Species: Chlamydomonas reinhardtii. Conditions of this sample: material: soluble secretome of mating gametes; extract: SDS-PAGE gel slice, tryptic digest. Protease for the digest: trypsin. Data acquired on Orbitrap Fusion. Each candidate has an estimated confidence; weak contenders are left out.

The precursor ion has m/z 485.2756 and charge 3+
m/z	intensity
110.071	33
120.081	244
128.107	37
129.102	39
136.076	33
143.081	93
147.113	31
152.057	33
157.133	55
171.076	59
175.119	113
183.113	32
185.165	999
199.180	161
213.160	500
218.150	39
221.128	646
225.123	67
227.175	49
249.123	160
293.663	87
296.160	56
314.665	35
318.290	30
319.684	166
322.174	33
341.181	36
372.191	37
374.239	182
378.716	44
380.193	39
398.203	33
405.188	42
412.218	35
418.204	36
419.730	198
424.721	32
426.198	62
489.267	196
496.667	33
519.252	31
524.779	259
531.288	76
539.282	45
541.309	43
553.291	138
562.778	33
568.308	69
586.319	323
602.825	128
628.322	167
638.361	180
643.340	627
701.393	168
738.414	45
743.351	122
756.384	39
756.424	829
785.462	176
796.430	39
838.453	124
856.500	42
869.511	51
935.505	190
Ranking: {"VILGEWLGPVGASR": 0.90}
Modified residues: none; Elemental formula: C67H108N18O18; Theoretical neutral mass: 1452.8089 Da; Bonds covered: 6 of 13; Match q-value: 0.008; Order not fixed by the main ion series: V1-I2, L3-W6, V10-S13
Marked peaks:
y1+ 175.119
y5+ 489.267
y6+ 586.319
y6++ 293.663
y7+ 643.340
y7++ 322.174
y8+ 756.424
y8++ 378.716
b2+ 213.160
y4-H2O+ 372.191
y6-H2O+ 568.308
y8-H2O+ 738.414
a2+ 185.165